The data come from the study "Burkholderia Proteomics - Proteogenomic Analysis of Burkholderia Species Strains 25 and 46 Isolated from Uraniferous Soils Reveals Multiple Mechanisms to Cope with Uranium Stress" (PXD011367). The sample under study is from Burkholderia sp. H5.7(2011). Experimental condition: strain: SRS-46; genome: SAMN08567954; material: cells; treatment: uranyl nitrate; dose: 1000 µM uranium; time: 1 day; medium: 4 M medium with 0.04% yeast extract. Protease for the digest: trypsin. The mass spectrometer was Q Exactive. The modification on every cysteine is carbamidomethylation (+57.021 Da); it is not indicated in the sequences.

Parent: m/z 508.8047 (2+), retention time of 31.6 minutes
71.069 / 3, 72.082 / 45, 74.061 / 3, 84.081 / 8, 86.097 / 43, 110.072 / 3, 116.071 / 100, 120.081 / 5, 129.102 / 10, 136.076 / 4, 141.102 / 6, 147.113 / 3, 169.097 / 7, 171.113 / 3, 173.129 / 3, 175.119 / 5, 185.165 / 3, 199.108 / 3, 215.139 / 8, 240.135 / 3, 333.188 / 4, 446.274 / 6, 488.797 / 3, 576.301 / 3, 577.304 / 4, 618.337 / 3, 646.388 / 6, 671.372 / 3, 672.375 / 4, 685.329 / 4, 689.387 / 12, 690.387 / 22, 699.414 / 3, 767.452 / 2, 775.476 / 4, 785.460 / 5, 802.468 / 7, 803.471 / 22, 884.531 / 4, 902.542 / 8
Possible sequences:
  KTTGSTILVP: probable
Precursor mass error: +3.4 ppm
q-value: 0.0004
Neutral mass: 1015.595 Da
Residues whose order the peaks leave open: K1-T6
Peak labels:
72.082 imm. V
74.061 imm. T
84.081 imm. K-17
86.097 imm. L/I
116.071 y1
215.139 y2
576.301 b6
671.372 b7-18
689.387 b7
802.468 b8
Likely co-fragmented peptide: GAGERDVPVTVLGTR (3+), giving y1 175.119, y3 333.188, y4 446.274, y6 646.388, b7 685.329